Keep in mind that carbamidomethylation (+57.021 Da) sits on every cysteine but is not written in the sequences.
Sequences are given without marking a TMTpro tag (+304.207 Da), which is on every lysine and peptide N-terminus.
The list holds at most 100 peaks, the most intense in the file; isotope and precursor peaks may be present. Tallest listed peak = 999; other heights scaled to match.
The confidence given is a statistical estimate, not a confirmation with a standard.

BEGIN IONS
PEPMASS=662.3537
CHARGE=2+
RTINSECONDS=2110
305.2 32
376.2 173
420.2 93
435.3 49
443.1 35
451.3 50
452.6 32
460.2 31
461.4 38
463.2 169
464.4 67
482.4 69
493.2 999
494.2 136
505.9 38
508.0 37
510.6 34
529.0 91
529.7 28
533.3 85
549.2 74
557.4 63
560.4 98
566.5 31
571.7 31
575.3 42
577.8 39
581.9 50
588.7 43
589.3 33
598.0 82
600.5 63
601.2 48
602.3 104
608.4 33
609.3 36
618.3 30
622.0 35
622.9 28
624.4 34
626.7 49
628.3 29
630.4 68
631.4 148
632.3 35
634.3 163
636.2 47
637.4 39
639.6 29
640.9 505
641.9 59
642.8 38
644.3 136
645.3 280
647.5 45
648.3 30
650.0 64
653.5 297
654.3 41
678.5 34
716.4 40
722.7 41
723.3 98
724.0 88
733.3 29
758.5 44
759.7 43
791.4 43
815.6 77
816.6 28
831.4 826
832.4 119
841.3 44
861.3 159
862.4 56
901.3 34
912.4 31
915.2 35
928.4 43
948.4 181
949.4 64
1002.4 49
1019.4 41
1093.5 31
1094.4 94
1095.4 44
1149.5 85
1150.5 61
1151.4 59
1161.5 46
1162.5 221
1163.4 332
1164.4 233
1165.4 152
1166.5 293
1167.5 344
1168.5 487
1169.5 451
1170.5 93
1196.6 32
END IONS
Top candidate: ASPVGDGNFR
Posterior probability: 99%
Calculated monoisotopic mass: 1322.6904 Da
Precursor error: +1.9 ppm
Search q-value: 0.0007
Protein match: C2 domain-containing protein 5 (C2CD5, Q86YS7)
Residues: 851-860
Precursor neutral mass: 1322.693 Da
Identified fragments: 376.2 b1 | 435.3 a2 | 463.2 b2 | 464.4 b2+i | 493.2 y4 | 494.2 y4+i | 560.4 b3 | 631.4 a4 | 648.3 y6-17 | 653.5 p-18(2+) | 716.4 b5 | 831.4 b6 | 832.4 b6+i | 861.3 y8 | 862.4 y8+i | 948.4 y9 | 949.4 y9+i | 1002.4 b8 | 1149.5 b9 | 1150.5 b9+i

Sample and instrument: This sample is of Homo sapiens origin. Experimental condition: material: retina (macular punch inferior to fovea); mixed in multiplex: post-mortem interval 12 h and 18 h, 7 donors; fraction: high pH fraction 20% acetonitrile. Digest: trypsin. Fragmentation was carried out by CID, with Orbitrap Eclipse as the instrument. Low-resolution MS/MS; allow 0.5 m/z on fragment masses.